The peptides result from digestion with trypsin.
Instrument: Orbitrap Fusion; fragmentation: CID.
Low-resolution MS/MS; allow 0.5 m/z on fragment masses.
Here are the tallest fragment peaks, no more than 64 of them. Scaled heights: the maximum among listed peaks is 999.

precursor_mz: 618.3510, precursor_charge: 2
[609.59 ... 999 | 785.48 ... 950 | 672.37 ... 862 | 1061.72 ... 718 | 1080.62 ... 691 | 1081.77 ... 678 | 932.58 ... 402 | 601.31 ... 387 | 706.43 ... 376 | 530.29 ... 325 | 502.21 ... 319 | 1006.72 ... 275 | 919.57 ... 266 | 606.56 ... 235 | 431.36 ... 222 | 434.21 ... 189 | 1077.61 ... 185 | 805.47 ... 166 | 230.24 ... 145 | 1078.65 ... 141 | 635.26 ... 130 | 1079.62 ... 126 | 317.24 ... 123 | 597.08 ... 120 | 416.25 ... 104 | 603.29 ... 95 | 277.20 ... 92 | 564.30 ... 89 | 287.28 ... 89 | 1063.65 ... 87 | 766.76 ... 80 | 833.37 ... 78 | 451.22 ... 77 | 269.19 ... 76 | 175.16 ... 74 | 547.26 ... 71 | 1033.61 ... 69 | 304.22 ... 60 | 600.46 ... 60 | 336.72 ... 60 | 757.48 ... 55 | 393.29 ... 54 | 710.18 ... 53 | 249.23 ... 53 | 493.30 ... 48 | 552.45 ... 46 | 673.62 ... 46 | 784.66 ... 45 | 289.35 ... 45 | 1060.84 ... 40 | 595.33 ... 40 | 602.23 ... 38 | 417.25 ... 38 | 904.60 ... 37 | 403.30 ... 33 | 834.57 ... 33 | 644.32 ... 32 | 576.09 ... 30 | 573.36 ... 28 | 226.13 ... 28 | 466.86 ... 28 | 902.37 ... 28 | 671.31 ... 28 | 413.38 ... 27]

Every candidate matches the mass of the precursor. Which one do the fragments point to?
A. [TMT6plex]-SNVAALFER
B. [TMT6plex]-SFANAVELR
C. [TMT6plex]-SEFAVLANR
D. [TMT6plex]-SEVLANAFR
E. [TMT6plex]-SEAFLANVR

Answer: A, [TMT6plex]-SNVAALFER. The b and y ion matches total 17 for A, 5 for B, 5 for C, 6 for D and 5 for E.

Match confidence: 99%
Marked peaks: {"609.59": "parent-H2O^2", "785.48": "b6", "672.37": "b5", "1061.72": "b8", "932.58": "b7", "601.31": "b4", "706.43": "y6", "530.29": "b3", "502.21": "a3", "919.57": "y8", "431.36": "b2", "434.21": "y3-NH3", "805.47": "y7", "635.26": "y5", "317.24": "b1", "564.30": "y4", "451.22": "y3", "175.16": "y1", "547.26": "y4-NH3", "1033.61": "a8", "304.22": "y2", "757.48": "a6", "289.35": "a1", "602.23": "b4 13C", "904.60": "a7", "573.36": "a4", "413.38": "b2-H2O"}